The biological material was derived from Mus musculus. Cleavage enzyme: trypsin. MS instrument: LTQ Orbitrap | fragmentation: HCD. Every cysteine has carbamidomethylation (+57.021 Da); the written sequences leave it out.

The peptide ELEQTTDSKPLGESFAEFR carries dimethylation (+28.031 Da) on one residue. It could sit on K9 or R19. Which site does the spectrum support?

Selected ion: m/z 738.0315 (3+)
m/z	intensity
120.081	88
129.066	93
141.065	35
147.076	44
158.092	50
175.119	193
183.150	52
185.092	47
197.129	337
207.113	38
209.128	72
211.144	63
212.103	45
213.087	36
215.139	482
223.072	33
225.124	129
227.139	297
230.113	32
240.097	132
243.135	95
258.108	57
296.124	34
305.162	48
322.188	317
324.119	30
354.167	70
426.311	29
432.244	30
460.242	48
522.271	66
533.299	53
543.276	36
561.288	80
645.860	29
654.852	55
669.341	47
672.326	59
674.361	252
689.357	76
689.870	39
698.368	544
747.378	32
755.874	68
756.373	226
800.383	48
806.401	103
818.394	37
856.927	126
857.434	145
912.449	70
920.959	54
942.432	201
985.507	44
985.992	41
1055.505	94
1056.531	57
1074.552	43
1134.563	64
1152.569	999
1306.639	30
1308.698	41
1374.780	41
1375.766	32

The peptide is ELEQTTDSK[Dimethyl]PLGESFAEFR, with the modification on K9. K9, not R19, is consistent with y2 at 322.188, y6 at 756.373 and y10 at 1152.569.

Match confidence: 90%
Marked peaks: F immonium 120.08; y1-NH3 158.09; y1 175.12; int PL-CO 183.15; int PL 211.14; int QT-H2O 212.10; a2 215.14; b2-H2O 225.12; int QT 230.11; int EQ-H2O 240.10; b2 243.14; int EQ 258.11; y2-NH3 305.16; y2 322.19; b3-H2O 354.17; int TDSK[Dimethyl] 460.24; y4 522.27; y11²⁺ 654.85; y5 669.34; y12-H2O²⁺ 689.36; y12²⁺ 698.37; y6 756.37; y14²⁺ 806.40; y15²⁺ 856.93; y15²⁺ 13C 857.43; y16-NH3²⁺ 912.45; y16²⁺ 920.96; y8 942.43; y10-H2O 1134.56; y10 1152.57; y11 1308.70